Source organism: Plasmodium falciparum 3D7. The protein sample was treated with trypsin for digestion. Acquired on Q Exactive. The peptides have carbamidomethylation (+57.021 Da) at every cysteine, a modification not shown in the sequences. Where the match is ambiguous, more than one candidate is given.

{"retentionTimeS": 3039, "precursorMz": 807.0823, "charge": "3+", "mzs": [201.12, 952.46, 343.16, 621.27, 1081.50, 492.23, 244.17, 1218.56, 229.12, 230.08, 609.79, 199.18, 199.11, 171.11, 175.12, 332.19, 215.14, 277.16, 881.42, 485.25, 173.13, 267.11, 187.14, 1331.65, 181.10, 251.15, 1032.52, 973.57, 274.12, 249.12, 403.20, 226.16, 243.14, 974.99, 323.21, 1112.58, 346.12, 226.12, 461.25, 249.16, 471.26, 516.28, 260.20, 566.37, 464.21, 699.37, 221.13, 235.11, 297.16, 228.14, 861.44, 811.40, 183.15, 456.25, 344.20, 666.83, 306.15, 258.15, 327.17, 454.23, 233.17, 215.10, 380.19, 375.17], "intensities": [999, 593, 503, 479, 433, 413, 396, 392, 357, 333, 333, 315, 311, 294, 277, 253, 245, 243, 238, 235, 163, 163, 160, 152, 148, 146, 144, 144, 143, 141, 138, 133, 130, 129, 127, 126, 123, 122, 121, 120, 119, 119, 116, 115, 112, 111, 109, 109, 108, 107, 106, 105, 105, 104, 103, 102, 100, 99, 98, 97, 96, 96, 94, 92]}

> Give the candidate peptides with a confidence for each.
DLKNDILYLLHEAFIECGQK
Probability: 99%
Competing matches: none found

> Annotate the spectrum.
332.19 is y3; 492.23 is y4; 621.27 is y5; 881.42 is y7; 952.46 is y8; 1081.50 is y9; 1218.56 is y10; 609.79 is y10 2+; 1331.65 is y11; 974.99 is y16 2+; 229.12 is b2; 471.26 is b4; 699.37 is b6; 258.15 is y2-NH3; 454.23 is b4-NH3; 201.12 is a2; 215.14 is int IE-CO; 230.08 is int ND; 243.14 is int IE; 249.16 is int LY-CO; 251.15 is int LH; 267.11 is int HE; 277.16 is int LY; 343.16 is int NDI; 346.12 is int CGQ; 380.19 is int LHE; 456.25 is int NDIL

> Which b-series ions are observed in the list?
b2, b4 and b6.

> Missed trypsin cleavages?
The missed-cleavage count is 1, with no cut after K3.

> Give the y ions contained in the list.
y3, y4, y5, y7, y8, y9, y10, y11 and y16.